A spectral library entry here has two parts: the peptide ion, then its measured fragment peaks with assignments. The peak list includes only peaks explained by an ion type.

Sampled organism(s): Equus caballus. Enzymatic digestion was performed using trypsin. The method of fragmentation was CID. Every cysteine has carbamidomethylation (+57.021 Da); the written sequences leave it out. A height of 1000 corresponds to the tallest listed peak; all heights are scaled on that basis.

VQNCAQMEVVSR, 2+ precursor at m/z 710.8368
72.080	386 [immonium V]
211.109	127 [b2-NH3]
228.133	1000 [b2]
262.152	441 [y2]
342.172	254 [b3]
460.286	405 [y4]
589.328	277 [y5]
597.274	292 [y10++]
661.305	177 [y11++]
702.319	221 [precursor-NH3++]
703.335	131 [y6-NH3]
720.371	391 [y6]
919.465	213 [y8]
1079.487	131 [y9]
1193.540	349 [y10]
Probability: 99%

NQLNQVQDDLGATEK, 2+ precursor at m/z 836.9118
87.055	184 [a1]
129.101	149 [y1-H2O]
243.108	833 [b2]
339.164	148 [b3-NH3]
356.192	1000 [b3]
377.201	204 [y3]
453.210	180 [b4-NH3]
505.261	604 [y5]
598.288	162 [b5]
680.329	335 [b6-NH3]
697.367	306 [b6]
779.894	138 [y14++]
827.906	144 [precursor-H2O++]
828.404	221 [precursor-H2O++ M+1]
828.901	283 [precursor-H2O++ M+2]
848.397	328 [y8]
976.456	456 [y9]
1075.520	348 [y10]
1317.626	252 [y12]
1430.706	185 [y13]
Probability: 99%

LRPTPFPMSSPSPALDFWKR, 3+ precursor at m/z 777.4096
70.064	555 [immonium P]
84.080	271 [immonium K-NH3]
86.096	726 [immonium L/I]
120.080	276 [immonium F]
175.118	215 [y1]
303.212	189 [y2]
318.688	315 [y4++]
468.293	178 [b4]
514.269	190 [b9++]
516.779	192 [y8++]
548.781	170 [b10-H2O++]
557.791	213 [b10++]
606.309	159 [b11++]
608.827	1000 [y10++]
636.359	217 [y4]
652.349	365 [y11++]
695.858	164 [y12++]
712.420	381 [b6]
771.747	221 [precursor-NH3+++]
1032.555	386 [y8]
1114.569	393 [b10]
1216.645	540 [y10]
1298.664	218 [b12]
Probability: 99%